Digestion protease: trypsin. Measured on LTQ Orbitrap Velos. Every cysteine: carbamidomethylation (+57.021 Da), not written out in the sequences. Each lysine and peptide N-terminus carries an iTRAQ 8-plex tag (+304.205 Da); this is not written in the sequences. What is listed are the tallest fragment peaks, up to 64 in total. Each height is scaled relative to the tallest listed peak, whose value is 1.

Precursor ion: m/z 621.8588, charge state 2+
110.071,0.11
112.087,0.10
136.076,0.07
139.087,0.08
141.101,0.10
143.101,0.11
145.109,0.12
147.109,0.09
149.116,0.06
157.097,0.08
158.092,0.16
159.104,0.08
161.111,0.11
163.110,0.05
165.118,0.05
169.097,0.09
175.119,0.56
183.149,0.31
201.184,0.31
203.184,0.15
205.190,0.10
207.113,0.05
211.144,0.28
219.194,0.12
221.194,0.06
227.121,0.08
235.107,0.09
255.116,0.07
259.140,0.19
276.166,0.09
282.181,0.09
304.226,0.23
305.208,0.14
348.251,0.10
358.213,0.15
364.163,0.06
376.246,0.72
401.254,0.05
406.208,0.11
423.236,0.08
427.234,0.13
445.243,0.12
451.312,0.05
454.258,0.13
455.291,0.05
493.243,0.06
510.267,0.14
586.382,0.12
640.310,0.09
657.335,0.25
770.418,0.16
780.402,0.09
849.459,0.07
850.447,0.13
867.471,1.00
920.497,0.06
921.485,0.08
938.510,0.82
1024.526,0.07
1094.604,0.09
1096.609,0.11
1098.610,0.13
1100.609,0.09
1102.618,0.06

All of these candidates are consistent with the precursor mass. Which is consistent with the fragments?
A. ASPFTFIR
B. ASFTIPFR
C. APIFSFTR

Answer: C

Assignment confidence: 0.99
Assignments: 112.087 = imm R-NH3, 158.092 = y1-NH3, 175.119 = y1, 183.149 = int PI-CO, 207.113 = int FS-CO, 211.144 = int PI, 235.107 = int FS, 259.140 = y2-NH3, 276.166 = y2, 348.251 = a1, 358.213 = int PIF, 376.246 = b1, 406.208 = y3-NH3, 423.236 = y3, 445.243 = int PIFS, 455.291 = b2-H2O, 493.243 = y4-NH3, 510.267 = y4, 586.382 = b3, 640.310 = y5-NH3, 657.335 = y5, 770.418 = y6, 849.459 = y7-H2O, 850.447 = y7-NH3, 867.471 = y7